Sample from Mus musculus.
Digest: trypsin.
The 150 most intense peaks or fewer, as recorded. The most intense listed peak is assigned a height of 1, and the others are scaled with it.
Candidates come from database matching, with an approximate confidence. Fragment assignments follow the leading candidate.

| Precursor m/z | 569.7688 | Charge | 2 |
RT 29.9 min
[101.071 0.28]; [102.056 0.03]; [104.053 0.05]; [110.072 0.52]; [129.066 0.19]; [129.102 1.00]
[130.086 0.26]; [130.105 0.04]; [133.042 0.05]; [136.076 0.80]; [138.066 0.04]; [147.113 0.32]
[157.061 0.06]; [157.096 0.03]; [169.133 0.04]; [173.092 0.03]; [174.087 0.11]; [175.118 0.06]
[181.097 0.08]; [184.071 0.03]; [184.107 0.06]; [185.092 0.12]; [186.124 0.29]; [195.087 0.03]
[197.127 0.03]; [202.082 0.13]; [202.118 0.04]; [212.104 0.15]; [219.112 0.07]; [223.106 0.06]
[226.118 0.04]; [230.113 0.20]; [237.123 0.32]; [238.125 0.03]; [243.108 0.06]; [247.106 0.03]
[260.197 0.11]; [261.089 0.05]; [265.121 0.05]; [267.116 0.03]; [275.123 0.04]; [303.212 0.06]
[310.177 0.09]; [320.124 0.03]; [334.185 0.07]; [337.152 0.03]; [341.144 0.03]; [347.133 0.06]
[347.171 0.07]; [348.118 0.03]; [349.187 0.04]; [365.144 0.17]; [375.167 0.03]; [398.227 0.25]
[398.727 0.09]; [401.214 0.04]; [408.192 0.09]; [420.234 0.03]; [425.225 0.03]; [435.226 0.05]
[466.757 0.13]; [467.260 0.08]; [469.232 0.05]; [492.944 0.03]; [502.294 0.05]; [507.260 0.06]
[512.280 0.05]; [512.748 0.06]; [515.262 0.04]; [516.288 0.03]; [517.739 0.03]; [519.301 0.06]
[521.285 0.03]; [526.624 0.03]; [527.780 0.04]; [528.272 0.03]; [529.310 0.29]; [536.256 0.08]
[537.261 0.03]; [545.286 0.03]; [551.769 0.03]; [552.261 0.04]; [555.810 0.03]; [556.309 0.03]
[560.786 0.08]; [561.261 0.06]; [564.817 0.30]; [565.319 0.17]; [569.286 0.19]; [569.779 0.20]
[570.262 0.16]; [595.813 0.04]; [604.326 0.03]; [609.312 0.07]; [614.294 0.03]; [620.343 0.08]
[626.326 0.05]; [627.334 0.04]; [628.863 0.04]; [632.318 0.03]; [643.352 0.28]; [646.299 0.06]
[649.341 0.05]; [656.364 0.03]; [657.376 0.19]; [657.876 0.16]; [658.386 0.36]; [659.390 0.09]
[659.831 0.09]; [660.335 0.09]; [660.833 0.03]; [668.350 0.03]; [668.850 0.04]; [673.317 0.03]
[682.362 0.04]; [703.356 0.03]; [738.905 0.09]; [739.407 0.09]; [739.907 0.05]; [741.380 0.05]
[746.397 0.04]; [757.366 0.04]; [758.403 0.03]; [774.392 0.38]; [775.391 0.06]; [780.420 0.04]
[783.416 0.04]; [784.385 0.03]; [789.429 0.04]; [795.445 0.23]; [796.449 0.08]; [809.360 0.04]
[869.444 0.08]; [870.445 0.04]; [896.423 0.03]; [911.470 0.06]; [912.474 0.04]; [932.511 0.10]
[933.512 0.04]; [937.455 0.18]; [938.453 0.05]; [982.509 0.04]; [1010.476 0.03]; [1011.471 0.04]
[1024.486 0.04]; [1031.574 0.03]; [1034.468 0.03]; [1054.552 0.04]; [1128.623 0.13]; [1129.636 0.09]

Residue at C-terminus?
K, that is, lysine.

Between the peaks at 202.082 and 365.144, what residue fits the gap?
Between the peaks lies a gap of 163.062, matching tyrosine (Y), for which the residue mass is 163.063.

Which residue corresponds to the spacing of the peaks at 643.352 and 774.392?
Between the peaks lies a gap of 131.040, matching methionine (M), for which the residue mass is 131.040.

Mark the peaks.
102.06 = immonium E, 104.05 = immonium M, 129.10 = y1-H2O, 130.09 = y1-NH3, 130.11 = y1-H2O 13C, 136.08 = immonium Y, 147.11 = y1, 174.09 = a2, 184.07 = b2-H2O, 202.08 = b2, 303.21 = y2, 337.15 = a3, 341.14 = internal-NPE, 347.13 = b3-H2O, 348.12 = b3-NH3, 365.14 = b3, 469.23 = y7++, 512.28 = y4-NH3, 512.75 = y8++, 529.31 = y4, 561.26 = precursor-NH3++, 626.33 = y5-NH3, 627.33 = y5-NH3 13C, 643.35 = y5, 757.37 = y6-NH3, 774.39 = y6, 775.39 = y6 13C, 937.46 = y7, 938.45 = y7 13C, 1024.49 = y8

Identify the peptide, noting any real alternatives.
{"NSYMNPERK": "99%"}
Probable second peptide in the scan: GATYGKPVHHGVNQLK/3 at m/z 569.31, with 129.07 = b2, 230.11 = b3, 260.20 = y2, 502.29 = y4, 658.39 = y6, 795.45 = y7, 911.47 = b9, 932.51 = y8, 1031.57 = y9, 1128.62 = y10